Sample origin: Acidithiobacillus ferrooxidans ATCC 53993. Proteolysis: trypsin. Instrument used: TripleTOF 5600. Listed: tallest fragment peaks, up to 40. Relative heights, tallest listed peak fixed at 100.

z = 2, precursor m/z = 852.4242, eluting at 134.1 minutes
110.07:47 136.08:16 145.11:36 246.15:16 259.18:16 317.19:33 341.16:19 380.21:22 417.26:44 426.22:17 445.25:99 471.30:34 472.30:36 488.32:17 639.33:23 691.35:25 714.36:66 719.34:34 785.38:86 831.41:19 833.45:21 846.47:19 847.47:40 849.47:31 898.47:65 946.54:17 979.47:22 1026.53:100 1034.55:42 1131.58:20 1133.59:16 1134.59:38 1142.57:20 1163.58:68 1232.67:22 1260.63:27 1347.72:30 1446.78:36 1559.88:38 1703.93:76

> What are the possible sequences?
1. [iTRAQ4plex]-TAQPGDALQHLFFD (99%)

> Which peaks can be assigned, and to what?
- immonium H, 110.07
- b1, 246.15
- b2, 317.19
- a3, 417.26
- b3, 445.25
- b6, 714.36
- b7, 785.38
- b8, 898.47
- b9, 1026.53
- b10, 1163.58

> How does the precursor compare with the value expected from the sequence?
Against the calculated m/z of 852.4291, the error is -5.8 ppm.

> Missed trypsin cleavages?
No site was missed.

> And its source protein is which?
Indole-3-glycerol phosphate synthase (trpC, B5ERI2), residues 250 to 263.